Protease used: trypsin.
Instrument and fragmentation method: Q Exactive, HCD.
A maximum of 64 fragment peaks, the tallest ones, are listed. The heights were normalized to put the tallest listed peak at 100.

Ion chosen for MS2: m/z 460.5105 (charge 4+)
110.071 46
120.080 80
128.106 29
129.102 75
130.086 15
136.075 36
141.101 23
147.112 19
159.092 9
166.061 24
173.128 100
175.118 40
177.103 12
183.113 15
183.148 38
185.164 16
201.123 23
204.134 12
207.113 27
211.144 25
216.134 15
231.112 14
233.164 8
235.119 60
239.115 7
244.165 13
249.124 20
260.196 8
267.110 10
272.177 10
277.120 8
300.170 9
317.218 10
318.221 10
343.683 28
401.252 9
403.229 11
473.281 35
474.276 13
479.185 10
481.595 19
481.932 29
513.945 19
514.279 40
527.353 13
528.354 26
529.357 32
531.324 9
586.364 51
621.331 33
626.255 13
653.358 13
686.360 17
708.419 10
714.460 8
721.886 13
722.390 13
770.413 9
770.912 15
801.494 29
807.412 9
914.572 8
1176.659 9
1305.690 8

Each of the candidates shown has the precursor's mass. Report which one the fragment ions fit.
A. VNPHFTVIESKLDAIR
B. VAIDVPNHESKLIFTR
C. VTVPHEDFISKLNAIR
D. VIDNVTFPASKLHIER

C - VTVPHEDFISKLNAIR.

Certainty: high, 99%
Ion assignments: 175.118 is y1 | 473.281 is y4 | 586.364 is y5 | 714.460 is y6 | 801.494 is y7 | 401.252 is y7^2 | 914.572 is y8 | 531.324 is y9^2 | 1176.659 is y10 | 653.358 is y11^2 | 721.886 is y12^2 | 481.595 is y12^3 | 770.413 is y13^2 | 513.945 is y13^3 | 201.123 is b2 | 183.113 is b2-H2O | 173.128 is a2 | 479.185 is PHED internal | 626.255 is PHEDF internal | 110.071 is imm(H) | 120.080 is imm(F) | 481.932 is y12^3 M+1 | 722.390 is y12^2 M+1 | 770.912 is y13^2 M+1